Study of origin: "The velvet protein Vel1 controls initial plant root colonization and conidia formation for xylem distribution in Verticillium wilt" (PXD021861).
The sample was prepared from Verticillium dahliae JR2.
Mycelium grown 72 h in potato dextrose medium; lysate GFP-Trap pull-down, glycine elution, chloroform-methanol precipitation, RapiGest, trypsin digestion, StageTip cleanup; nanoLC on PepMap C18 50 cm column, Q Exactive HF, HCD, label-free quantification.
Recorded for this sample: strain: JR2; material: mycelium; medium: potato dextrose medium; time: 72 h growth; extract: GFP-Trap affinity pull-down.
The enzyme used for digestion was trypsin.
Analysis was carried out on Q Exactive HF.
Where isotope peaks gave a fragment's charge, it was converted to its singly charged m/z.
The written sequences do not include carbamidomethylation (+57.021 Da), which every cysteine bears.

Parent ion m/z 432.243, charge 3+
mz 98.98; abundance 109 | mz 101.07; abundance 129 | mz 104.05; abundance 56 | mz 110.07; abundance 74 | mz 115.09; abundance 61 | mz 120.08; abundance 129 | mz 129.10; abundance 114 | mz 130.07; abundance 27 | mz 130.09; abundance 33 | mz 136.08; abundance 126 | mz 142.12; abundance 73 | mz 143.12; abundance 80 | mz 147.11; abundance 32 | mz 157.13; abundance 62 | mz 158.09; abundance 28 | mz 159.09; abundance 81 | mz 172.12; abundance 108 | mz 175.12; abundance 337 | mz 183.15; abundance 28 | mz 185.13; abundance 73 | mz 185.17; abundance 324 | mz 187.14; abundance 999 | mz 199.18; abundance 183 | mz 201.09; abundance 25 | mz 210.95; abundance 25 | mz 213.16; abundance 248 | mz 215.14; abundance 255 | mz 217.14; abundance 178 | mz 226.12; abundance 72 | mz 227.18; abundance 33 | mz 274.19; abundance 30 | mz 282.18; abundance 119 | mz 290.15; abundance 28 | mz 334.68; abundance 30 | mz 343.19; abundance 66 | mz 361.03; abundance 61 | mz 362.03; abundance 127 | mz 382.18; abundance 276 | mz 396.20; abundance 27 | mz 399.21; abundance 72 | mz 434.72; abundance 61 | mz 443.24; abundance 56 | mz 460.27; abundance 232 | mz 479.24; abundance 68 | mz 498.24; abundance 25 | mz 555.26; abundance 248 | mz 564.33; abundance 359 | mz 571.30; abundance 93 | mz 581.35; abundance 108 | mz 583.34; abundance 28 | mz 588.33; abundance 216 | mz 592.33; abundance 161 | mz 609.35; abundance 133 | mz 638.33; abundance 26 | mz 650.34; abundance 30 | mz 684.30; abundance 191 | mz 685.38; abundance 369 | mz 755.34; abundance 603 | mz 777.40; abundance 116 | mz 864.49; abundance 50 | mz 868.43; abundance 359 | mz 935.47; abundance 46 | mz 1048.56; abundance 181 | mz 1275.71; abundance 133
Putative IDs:
* TIVIIAEGAHDR, probability 0.99
Elemental formula: C56H95N17O18; Calculated mass: 1293.7041 Da; Share of listed intensity explained: 39%; Bonds covered: 8 of 11; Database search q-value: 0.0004; Species: Verticillium dahliae; Precursor neutral mass: 1293.707 Da; Order taken from the database: T1-I2, V3-I4, A9-H10
Identified fragments:
ion	m/z
imm. H	110.07
y1-NH3	158.09
y1	175.12
a2	187.14
b2	215.14
y2	290.15
y8++	434.72
y4	498.24
y5	555.26
y11-H2O++	588.33
y6	684.30
y7	755.34
y8	868.43